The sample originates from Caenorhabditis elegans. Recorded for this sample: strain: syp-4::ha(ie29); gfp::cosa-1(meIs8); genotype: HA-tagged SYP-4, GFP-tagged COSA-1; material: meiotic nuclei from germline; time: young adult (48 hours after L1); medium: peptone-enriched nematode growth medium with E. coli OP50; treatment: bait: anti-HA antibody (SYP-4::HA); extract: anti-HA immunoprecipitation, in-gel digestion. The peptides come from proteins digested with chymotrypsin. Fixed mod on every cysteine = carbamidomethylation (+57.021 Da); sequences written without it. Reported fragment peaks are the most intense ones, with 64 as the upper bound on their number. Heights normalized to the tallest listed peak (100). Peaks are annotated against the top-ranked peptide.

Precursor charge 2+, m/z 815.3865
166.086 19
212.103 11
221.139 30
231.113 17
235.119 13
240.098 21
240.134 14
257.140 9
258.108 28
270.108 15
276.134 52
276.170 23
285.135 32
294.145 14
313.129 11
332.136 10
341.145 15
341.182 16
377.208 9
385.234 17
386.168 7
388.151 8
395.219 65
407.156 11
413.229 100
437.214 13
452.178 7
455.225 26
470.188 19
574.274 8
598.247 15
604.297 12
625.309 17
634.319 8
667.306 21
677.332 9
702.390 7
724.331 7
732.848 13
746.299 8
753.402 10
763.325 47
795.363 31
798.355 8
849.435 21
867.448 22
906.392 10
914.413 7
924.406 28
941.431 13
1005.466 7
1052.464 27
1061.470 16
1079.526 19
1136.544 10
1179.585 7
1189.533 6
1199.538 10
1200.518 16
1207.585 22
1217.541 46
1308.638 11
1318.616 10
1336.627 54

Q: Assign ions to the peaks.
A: 166.086: y1 | 294.145: y2 | 763.325: y7 | 1005.466: y9 | 1217.541: y11 | 276.170: b2 | 413.229: b3 | 625.309: b5 | 753.402: b6 | 867.448: b7 | 1079.526: b9 | 1136.544: b10 | 1207.585: b11 | 604.297: b11++ | 1336.627: b12 | 732.848: b13++ | 276.134: y2-H2O | 746.299: y7-NH3 | 1199.538: y11-H2O | 1200.518: y11-NH3 | 395.219: b3-H2O | 849.435: b7-H2O | 1318.616: b12-H2O | 724.331: b13-NH3++ | 385.234: a3 | 1179.585: a11 | 1308.638: a12 | 212.103: internal-NP | 235.119: internal-HP | 240.098: internal-EQ-H2O | 257.140: internal-FH-CO | 258.108: internal-EQ | 270.108: internal-PDG | 285.135: internal-FH | 341.145: internal-PDGA | 341.182: internal-PDK | 386.168: internal-GAEQ | 455.225: internal-PDKN | 470.188: internal-PDGAE | 598.247: internal-PDGAEQ | 667.306: internal-PDKNPD

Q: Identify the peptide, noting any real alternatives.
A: KFHPDKNPDGAEQF - 0.99